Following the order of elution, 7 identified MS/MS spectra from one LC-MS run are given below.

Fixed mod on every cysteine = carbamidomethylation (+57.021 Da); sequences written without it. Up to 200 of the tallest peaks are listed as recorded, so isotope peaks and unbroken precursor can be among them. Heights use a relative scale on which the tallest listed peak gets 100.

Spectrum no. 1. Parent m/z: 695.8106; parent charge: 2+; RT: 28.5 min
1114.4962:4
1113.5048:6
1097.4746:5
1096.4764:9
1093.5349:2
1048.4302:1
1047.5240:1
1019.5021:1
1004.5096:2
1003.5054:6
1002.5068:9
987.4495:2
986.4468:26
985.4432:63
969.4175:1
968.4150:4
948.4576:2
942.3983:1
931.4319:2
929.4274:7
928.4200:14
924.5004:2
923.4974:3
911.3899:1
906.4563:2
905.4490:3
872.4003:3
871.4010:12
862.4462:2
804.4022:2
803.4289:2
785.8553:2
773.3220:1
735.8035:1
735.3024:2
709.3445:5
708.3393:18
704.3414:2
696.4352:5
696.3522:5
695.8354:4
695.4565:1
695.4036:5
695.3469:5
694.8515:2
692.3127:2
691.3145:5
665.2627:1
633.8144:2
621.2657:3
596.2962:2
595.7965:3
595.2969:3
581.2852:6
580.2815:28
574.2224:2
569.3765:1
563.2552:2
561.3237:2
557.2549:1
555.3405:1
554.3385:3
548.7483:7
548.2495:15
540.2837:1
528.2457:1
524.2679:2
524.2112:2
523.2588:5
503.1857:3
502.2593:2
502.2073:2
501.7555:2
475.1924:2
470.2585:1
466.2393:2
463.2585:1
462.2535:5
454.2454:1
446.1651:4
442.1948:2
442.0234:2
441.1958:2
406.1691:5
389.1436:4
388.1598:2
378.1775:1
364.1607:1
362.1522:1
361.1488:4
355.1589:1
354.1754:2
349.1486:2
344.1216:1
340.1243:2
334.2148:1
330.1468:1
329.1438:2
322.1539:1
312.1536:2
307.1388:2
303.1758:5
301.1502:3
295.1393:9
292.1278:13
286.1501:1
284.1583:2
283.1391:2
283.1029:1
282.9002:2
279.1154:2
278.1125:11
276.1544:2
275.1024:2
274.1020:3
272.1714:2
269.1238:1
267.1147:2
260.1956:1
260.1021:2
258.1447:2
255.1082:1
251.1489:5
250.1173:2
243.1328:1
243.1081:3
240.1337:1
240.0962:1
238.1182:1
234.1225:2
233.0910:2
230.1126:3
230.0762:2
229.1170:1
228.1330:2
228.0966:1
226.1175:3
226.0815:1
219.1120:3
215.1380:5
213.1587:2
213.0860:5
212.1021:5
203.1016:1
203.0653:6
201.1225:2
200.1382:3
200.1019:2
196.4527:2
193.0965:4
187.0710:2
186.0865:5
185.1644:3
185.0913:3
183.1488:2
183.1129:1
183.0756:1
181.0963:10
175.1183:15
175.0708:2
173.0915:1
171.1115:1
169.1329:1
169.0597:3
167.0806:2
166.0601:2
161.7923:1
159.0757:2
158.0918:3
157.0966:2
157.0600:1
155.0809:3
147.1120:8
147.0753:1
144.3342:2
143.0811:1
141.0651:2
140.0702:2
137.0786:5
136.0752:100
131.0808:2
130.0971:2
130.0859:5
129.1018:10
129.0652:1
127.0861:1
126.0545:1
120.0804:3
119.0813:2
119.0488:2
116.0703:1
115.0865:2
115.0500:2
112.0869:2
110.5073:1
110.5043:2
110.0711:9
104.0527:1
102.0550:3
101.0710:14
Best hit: GGYQGGYQGGYQR
Confidence: confident, 99%
Calculated monoisotopic mass: 1389.6062 Da; Share of listed intensity explained: 53%; Cleavages seen: 11 of 12; Peptide ends: one end was not made by the enzyme
Fragment annotation:
Q immonium 101.07
R-NH3 immonium 112.09
b2 115.05
Y immonium 136.08
Y immonium M+1 137.08
y1-NH3 158.09
y1 175.12
internal-QG 186.09
internal-QGG 243.11
a3 250.12
b3-H2O 260.10
b3 278.11
b3 M+1 279.12
y2-NH3 286.15
internal-YQ 292.13
y2 303.18
internal-GYQ 349.15
a4 378.18
b4-H2O 388.16
b4-NH3 389.14
b4 406.17
b5-NH3 446.17
y3 466.24
b6-H2O 502.21
b6-NH3 503.19
y4 523.26
y10^2 557.25
y5-NH3 563.26
y5 580.28
y5 M+1 581.29
b7-H2O 665.26
y6-NH3 691.31
y6-NH3 M+1 692.31
y6 708.34
y6 M+1 709.34
y7 871.40
y7 M+1 872.40
y8-NH3 911.39
y8 928.42
y8 M+1 929.43
y9-NH3 968.42
y9-NH3 M+1 969.42
y9 985.44
y9 M+1 986.45
y9 M+2 987.45
y10-NH3 1096.48
y10-NH3 M+1 1097.47
y10 1113.50

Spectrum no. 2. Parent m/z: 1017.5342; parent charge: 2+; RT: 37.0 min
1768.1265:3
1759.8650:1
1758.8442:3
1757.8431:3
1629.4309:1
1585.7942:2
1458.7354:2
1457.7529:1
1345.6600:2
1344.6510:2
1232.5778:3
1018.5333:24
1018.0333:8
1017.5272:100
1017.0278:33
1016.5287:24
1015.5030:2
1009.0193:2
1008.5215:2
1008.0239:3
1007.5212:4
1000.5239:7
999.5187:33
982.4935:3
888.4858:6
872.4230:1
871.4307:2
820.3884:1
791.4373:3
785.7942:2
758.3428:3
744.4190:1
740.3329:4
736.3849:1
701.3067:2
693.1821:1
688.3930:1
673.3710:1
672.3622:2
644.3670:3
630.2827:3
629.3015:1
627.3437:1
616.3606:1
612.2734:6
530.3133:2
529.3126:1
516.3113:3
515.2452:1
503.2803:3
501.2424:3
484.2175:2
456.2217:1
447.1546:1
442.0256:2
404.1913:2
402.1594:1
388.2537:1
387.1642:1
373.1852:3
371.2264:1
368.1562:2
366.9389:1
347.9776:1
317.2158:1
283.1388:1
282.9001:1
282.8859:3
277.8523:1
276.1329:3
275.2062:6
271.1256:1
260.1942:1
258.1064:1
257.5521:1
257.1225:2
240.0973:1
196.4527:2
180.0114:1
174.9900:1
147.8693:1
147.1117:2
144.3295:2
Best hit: VVSRTEEVDSEIIQGDKK via the M+2 peak
Confidence: probable, 90%
Calculated monoisotopic mass: 2031.0484 Da; Share of listed intensity explained: 54%; Cleavages seen: 6 of 17
Fragment annotation:
y1 147.11
y2 275.21
a6 644.37
b6 672.36
b6 M+1 673.37
y6 688.39
precursor-H2O^2 1007.52
precursor-H2O^2 M+1 1008.02
precursor-H2O^2 M+2 1008.52
precursor-H2O^2 M+3 1009.02
b9 1015.50
precursor^2 1016.53
precursor^2 M+1 1017.03
precursor^2 M+2 1017.53
precursor^2 M+3 1018.03
b12 1344.65
b12 M+1 1345.66
b14 1585.79
b16 1757.84
b16 M+1 1758.84

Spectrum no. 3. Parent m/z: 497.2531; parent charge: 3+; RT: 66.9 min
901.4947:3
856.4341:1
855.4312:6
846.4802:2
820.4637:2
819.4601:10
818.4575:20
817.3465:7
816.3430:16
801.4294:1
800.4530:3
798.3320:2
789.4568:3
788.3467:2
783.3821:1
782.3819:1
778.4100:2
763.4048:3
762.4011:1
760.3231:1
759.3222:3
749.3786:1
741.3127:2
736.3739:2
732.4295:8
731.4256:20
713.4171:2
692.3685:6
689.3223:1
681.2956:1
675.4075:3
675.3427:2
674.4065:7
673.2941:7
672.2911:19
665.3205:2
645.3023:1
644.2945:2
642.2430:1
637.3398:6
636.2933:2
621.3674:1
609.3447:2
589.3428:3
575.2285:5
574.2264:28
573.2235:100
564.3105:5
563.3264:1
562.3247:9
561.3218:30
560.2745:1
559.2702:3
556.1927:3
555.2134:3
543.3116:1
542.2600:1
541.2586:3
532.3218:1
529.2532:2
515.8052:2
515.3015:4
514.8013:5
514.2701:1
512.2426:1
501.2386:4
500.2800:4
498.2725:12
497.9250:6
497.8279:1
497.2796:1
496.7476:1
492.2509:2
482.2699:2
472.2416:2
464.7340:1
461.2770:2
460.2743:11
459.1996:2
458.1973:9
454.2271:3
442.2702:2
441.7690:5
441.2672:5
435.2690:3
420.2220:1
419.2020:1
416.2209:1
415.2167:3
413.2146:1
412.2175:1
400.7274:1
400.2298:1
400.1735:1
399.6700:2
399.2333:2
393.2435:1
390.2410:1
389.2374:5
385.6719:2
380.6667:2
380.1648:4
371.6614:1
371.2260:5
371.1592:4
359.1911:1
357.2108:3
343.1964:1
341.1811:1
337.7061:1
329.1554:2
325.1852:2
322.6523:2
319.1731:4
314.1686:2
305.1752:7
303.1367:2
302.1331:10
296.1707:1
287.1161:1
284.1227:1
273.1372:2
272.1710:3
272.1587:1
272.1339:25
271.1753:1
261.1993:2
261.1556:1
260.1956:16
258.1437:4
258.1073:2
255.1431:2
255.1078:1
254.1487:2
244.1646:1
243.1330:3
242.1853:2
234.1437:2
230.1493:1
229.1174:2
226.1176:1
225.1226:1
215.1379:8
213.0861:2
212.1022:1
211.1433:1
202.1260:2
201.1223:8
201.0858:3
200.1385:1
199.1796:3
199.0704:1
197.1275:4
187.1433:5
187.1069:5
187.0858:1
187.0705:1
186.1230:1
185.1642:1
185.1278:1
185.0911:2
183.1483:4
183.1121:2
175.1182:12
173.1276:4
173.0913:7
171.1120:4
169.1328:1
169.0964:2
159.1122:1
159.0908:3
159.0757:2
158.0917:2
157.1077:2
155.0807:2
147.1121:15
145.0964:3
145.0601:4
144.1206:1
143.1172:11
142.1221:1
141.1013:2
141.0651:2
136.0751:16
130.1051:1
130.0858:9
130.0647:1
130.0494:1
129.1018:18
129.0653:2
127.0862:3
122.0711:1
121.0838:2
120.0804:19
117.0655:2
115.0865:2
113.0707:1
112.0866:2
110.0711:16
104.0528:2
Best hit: RN[Deamidated]GEDVSGLTAELK
Confidence: probable, 90%
Calculated monoisotopic mass: 1488.7420 Da; Share of listed intensity explained: 64%; Cleavages seen: 12 of 13
Fragment annotation:
R-NH3 immonium 112.09
internal-SG-CO 117.07
y1-H2O 129.10
y1-NH3 130.09
internal-GL-CO 143.12
internal-GL-CO M+1 144.12
internal-SG 145.06
internal-TA-CO 145.10
y1 147.11
internal-TA-H2O 155.08
internal-GE-CO 159.08
internal-VS-CO 159.11
internal-VS-H2O 169.10
internal-GL 171.11
internal-TA 173.09
internal-GE 187.07
internal-VS 187.11
internal-LT-CO 187.14
internal-LT-H2O 197.13
internal-AE 201.09
internal-LT 215.14
internal-EL-H2O 225.12
y2-H2O 242.19
internal-EL 243.13
b2-NH3 255.11
internal-SGL 258.14
y2 260.20
y2 M+1 261.20
b2 272.13
y5-H2O^2 272.16
b2 M+1 273.14
internal-DVS-H2O 284.12
b5^2 287.12
internal-DVS 302.13
internal-DVS M+1 303.14
internal-AEL 314.17
b3 329.16
y6^2 337.71
internal-GLTA 343.20
y7-H2O^2 357.21
internal-SGLT 359.19
b7-H2O^2 371.16
y3-H2O 371.23
b7-H2O^2 M+1 371.66
b7^2 380.16
b7^2 M+1 380.67
y3 389.24
y3 M+1 390.24
b8-H2O^2 399.67
b8-H2O^2 M+1 400.17
y8-H2O^2 400.73
internal-LTAE 415.22
internal-LTAE M+1 416.22
b4 458.20
b4 M+1 459.20
y4 460.27
y4 M+1 461.28
y5-H2O 543.31
b5-H2O 555.21
b5-NH3 556.19
y5 561.32
y5 M+1 562.32
y5 M+2 563.33
b5 573.22
b5 M+1 574.23
b5 M+2 575.23
a6 644.29
a6 M+1 645.30
b6 672.29
b6 M+1 673.29
y6 674.41
y6 M+1 675.41
y7-H2O 713.42
y7 731.43
y7 M+1 732.43
b7-H2O 741.31
b7 759.32
b7 M+1 760.32
a8 788.35
b8-H2O 798.33
y8-H2O 800.45
y8-NH3 801.43
b8 816.34
b8 M+1 817.35
y8 818.46
y8 M+1 819.46
y8 M+2 820.46

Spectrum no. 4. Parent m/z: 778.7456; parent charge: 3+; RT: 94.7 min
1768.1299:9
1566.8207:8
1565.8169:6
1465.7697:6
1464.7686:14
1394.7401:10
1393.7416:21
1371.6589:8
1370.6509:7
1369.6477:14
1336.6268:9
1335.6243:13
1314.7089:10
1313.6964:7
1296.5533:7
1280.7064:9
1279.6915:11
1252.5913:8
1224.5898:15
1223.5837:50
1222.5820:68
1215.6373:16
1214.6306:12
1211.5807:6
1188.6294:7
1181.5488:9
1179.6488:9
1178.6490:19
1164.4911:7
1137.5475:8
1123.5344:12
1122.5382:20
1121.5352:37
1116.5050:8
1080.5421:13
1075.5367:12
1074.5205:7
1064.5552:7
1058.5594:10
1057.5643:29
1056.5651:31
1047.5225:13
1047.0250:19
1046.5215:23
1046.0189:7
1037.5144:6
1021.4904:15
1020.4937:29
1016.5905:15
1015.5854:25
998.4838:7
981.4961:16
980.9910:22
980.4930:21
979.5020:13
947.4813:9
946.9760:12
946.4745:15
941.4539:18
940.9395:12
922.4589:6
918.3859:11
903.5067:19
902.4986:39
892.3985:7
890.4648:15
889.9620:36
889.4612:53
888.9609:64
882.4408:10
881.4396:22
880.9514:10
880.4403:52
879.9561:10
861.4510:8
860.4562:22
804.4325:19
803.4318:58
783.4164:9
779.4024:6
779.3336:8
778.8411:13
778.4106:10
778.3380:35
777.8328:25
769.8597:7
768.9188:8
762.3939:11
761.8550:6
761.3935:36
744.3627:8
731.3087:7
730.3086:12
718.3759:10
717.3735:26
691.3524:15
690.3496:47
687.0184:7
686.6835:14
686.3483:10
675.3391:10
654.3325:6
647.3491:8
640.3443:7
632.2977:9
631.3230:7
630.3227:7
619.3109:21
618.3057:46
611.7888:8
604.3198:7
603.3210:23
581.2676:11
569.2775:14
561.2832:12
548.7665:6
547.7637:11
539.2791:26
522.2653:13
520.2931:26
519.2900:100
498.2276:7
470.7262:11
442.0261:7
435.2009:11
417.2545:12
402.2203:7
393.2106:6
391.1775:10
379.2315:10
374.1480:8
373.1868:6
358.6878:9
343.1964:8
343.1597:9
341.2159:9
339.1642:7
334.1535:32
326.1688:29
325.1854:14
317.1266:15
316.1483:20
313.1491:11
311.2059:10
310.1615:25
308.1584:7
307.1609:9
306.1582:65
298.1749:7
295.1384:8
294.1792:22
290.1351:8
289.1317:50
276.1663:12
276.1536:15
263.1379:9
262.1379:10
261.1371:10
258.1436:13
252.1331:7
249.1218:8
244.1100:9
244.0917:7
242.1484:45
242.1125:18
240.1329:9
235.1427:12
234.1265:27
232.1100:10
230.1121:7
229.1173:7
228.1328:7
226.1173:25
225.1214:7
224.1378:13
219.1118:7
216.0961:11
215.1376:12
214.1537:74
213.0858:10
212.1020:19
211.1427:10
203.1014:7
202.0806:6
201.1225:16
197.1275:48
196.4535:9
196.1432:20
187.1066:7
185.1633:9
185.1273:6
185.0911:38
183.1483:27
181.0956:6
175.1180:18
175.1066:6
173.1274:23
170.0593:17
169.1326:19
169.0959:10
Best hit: QITVDPNTANTYLVLSGENRK via the M+1 peak
Confidence: confident, 99%
Calculated monoisotopic mass: 2332.2023 Da; Share of listed intensity explained: 32%; Cleavages seen: 15 of 20
Fragment annotation:
a2 214.15
b2-H2O 224.14
b2-NH3 225.12
internal-LSG-H2O 240.13
b2 242.15
internal-LSG 258.14
internal-PNT-H2O 295.14
internal-PNT 313.15
internal-TVD 316.15
b3-H2O 325.19
b3-NH3 326.17
b3 343.20
y7-H2O^2 393.21
y7^2 402.22
y3 417.25
internal-PNTAN 498.23
b5-H2O 539.28
y5 603.32
y5 M+1 604.32
y11^2 640.34
y6 690.35
y6 M+1 691.35
y14^2 783.42
y7 803.43
y7 M+1 804.43
y16-H2O^2 879.96
y16-NH3^2 880.44
y16^2 888.96
y16^2 M+1 889.46
y16^2 M+2 889.96
y16^2 M+3 890.46
y8 902.50
y8 M+1 903.51
b9-H2O 922.46
y17^2 946.47
y17^2 M+1 946.98
y17^2 M+2 947.48
y9 1015.59
y9 M+1 1016.59
y19-H2O^2 1037.51
y19^2 1046.52
y19^2 M+1 1047.03
y19^2 M+2 1047.52
b11-H2O 1137.55
y10 1178.65
y10 M+1 1179.65
y11 1279.69
y12 1393.74
y12 M+1 1394.74
y13 1464.77
y13 M+1 1465.77
y14 1565.82
y14 M+1 1566.82

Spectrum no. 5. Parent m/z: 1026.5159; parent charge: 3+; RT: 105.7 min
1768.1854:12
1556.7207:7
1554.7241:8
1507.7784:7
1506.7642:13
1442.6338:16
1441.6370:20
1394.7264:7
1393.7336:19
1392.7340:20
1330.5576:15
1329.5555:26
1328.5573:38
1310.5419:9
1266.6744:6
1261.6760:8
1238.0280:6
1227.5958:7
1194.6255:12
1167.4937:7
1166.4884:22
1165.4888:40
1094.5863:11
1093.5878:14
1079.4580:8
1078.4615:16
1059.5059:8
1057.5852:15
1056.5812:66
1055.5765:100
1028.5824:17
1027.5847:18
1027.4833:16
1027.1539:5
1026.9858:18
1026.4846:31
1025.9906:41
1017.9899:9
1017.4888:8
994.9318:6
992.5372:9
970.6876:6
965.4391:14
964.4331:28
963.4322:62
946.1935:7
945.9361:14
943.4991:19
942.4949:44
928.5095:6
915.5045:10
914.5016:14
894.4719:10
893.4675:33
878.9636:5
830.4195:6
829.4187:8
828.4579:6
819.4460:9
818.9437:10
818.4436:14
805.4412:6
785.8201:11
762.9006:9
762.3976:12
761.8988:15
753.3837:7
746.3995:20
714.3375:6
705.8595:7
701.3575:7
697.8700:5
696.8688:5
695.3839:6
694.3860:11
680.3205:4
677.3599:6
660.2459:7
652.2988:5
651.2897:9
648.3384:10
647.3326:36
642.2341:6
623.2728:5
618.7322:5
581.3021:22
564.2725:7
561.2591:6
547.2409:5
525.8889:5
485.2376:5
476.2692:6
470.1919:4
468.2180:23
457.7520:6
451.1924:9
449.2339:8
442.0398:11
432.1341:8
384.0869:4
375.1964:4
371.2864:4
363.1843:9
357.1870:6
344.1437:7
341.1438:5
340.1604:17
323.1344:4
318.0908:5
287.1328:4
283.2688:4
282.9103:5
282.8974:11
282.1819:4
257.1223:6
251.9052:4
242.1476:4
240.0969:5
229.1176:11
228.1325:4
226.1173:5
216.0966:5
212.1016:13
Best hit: NTSRLEQILPNQQLLYSDPSQSDSNTK via the M+1 peak
Confidence: confident, 99%
Calculated monoisotopic mass: 3075.5109 Da; Share of listed intensity explained: 56%; Cleavages seen: 14 of 26
Fragment annotation:
internal-PN 212.10
b2 216.10
internal-QI 242.15
internal-QQ 257.12
internal-PNQ 340.16
y4 449.23
internal-PNQQ 468.22
internal-PNQQL 581.30
y6 651.29
y6 M+1 652.30
internal-PNQQLL 694.39
internal-PNQQLL M+1 695.38
b6 701.36
b13-NH3^2 753.38
b13^2 761.90
b13^2 M+1 762.40
b13^2 M+2 762.90
b14^2 818.44
b14^2 M+1 818.94
b14^2 M+2 819.45
b7 829.42
b7 M+1 830.42
a8 914.50
a8 M+1 915.50
b8 942.49
b8 M+1 943.50
y9 963.43
y9 M+1 964.43
y9 M+2 965.44
a9 1027.58
a9 M+1 1028.58
b9 1055.58
b9 M+1 1056.58
b9 M+2 1057.59
y19-NH3^2 1059.51
y10 1078.46
y10 M+1 1079.46
y11 1165.49
y11 M+1 1166.49
y11 M+2 1167.49
b11 1266.67
y12-H2O 1310.54
y12 1328.56
y12 M+1 1329.56
y12 M+2 1330.56
y13 1441.64
y13 M+1 1442.63
y14 1554.72

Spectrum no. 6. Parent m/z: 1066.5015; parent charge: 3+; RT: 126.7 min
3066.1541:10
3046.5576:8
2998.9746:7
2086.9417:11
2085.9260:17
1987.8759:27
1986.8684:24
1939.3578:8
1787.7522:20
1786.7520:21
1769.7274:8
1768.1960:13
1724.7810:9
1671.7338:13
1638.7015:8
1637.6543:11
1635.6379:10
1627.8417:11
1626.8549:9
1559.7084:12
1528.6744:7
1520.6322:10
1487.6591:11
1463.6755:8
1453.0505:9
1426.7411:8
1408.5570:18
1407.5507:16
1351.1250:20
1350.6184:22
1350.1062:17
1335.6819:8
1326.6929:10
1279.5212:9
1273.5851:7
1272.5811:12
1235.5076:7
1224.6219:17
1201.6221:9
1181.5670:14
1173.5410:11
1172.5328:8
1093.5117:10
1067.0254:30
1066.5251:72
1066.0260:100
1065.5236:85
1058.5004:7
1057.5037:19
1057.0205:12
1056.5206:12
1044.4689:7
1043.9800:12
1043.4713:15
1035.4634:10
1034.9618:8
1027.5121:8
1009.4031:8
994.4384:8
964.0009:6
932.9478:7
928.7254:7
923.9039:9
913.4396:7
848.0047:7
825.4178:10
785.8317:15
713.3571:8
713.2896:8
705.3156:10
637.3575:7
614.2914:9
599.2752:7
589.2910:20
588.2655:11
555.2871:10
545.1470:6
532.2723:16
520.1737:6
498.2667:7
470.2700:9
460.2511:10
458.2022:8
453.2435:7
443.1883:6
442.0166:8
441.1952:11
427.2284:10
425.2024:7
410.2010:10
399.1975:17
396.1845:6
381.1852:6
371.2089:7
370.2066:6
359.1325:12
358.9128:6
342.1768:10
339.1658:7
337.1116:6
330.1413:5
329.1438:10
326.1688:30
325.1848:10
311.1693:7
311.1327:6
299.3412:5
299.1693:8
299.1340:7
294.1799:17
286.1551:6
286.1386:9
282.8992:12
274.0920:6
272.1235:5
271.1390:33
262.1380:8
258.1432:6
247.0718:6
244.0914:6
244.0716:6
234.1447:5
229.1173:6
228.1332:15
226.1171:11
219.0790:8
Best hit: AAQAGVGVGDWVVSIDNANAEDMTHVEAQNK via the M+1 peak
Confidence: probable, 90%
Calculated monoisotopic mass: 3195.4891 Da; Share of listed intensity explained: 32%; Cleavages seen: 14 of 30
Fragment annotation:
internal-AGV 228.13
b3 271.14
internal-VGD 272.12
y5-H2O^2 286.14
internal-EAQ-H2O 311.13
internal-EAQ 329.14
b4 342.18
internal-GDW 359.13
b5-H2O 381.19
b5 399.20
internal-EAQN 443.19
internal-VGDW 458.20
y4 460.25
a6 470.27
b6 498.27
b7 555.29
y5 589.29
y7 825.42
y19-NH3^2 1034.96
y19-NH3^2 M+1 1035.46
y19^2 1043.47
y19^2 M+1 1043.98
y9 1057.50
y9 M+1 1058.50
y10 1172.53
y10 M+1 1173.54
y25^2 1350.11
y25^2 M+1 1350.62
y25^2 M+2 1351.13
y28^2 1463.68
y15 1671.73
y16-NH3 1769.73
y16 1786.75
y16 M+1 1787.75
y18 1986.87
y18 M+1 1987.88
y19 2085.93
y19 M+1 2086.94

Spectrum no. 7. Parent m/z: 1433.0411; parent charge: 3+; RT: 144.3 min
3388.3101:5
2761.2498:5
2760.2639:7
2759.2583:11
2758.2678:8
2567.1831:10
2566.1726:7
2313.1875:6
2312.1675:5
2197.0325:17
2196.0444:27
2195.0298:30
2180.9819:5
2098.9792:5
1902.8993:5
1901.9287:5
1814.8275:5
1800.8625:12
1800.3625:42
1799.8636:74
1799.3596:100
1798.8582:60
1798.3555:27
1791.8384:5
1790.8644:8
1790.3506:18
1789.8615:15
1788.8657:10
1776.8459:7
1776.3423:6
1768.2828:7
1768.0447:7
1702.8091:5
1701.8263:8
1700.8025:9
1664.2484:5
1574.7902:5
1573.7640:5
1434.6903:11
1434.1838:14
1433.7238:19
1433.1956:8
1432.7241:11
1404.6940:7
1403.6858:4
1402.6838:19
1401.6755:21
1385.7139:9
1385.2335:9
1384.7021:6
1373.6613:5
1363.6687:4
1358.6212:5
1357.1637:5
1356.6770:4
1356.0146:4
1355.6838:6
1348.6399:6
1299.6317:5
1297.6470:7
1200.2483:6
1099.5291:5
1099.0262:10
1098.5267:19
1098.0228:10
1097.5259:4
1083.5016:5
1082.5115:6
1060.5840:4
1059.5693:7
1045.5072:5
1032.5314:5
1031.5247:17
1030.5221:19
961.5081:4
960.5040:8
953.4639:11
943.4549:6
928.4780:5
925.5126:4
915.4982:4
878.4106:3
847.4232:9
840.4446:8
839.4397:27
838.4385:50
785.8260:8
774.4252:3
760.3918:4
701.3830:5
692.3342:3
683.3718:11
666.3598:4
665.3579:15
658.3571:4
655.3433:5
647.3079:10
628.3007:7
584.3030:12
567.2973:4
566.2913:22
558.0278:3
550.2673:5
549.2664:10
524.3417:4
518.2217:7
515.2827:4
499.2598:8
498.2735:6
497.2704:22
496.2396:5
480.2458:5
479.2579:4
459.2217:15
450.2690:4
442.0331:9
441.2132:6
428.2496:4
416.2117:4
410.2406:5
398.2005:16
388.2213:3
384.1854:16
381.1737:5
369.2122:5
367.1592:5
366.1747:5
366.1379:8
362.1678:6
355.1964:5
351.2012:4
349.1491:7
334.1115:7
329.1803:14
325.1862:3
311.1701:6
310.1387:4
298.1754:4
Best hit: SQLSVSVPPYTPVFLDGWQPPVSDSTSQTLEDPIESQHK via the M+1 peak
Confidence: probable, 90%
Calculated monoisotopic mass: 4295.0910 Da; Share of listed intensity explained: 47%; Cleavages seen: 13 of 38
Fragment annotation:
internal-TPV 298.18
b3-H2O 311.17
b3 329.18
internal-PYT 362.17
b4-H2O 398.20
b4 416.21
internal-QLSV 428.25
internal-PPYT 459.22
internal-PPVSD 496.24
b5-H2O 497.27
b5-H2O M+1 498.27
y4 499.26
b5 515.28
b6-H2O 584.30
y5 628.30
internal-PPYTPV 655.34
b7-H2O 683.37
internal-PIESQH 692.33
b7 701.38
y7 838.44
y7 M+1 839.44
y7 M+2 840.44
y8 953.46
y9 1082.51
y20^2 1098.02
y20^2 M+1 1098.53
y20^2 M+2 1099.03
y20^2 M+3 1099.53
y38^3 1403.69
y32^2 1798.36
y32^2 M+1 1798.86
y32^2 M+2 1799.36
y32^2 M+3 1799.86
y16 1814.83
y20 2195.03
y20 M+1 2196.04
y20 M+2 2197.03
y23 2566.17
y23 M+1 2567.18

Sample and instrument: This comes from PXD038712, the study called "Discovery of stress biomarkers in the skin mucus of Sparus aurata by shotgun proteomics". Organism of origin: Sparus aurata. Proteins were proteolysed with trypsin. The peptides were measured on Q Exactive.